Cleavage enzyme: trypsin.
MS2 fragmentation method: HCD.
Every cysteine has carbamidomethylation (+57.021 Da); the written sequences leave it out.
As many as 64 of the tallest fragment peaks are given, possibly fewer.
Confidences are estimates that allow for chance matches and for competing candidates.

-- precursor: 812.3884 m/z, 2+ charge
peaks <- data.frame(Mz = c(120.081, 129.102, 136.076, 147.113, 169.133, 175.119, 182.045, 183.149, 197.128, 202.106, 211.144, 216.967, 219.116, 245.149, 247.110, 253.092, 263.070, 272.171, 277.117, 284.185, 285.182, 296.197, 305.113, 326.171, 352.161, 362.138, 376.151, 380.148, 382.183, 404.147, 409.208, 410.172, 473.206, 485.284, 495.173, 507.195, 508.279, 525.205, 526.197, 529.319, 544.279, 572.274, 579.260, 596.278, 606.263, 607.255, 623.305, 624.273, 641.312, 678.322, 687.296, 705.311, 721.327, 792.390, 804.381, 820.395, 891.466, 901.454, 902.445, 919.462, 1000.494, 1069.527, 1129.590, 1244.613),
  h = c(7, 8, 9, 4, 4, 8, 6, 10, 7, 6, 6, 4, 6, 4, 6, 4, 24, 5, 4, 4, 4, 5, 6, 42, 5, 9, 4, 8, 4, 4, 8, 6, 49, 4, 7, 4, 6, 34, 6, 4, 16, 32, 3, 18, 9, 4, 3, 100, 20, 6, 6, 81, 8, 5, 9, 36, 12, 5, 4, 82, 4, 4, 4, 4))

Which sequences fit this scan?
{"GSQHDVPVVPLDM(ox)VD": 0.99}

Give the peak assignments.
624.273 (b(6)), 919.462 (b(9)), 705.311 (y(6)), 473.206 (internal-PLDM(ox)), 326.171 (internal-PLD), 820.395 (b(8)), 525.205 (b(5)), 572.274 (internal-PLDM(ox)V), 263.070 (internal-DM(ox)), 641.312 (y(6)-CH4SO), 596.278 (a(6)), 891.466 (a(9)), 183.149 (internal-PL-CO), 606.263 (b(6)-H2O), 362.138 (y(3)-H2O), 804.381 (y(7)), 380.148 (y(3)), 721.327 (b(7)), 197.128 (internal-VP), 495.173 (y(4)), 219.116 (internal-M(ox)V-CO), 247.110 (internal-M(ox)V), 410.172 (b(4)), 211.144 (internal-PL), 687.296 (y(6)-H2O), 901.454 (b(9)-H2O), 352.161 (b(7)-H2O^2), 296.197 (internal-VPV), 376.151 (internal-LDM(ox)), 607.255 (b(6)-NH3), 1129.590 (b(11)), 1000.494 (y(9)), 253.092 (internal-HD), 507.195 (b(5)-H2O), 902.445 (b(9)-NH3), 1244.613 (b(12)), 169.133 (internal-VP-CO), 382.183 (a(4))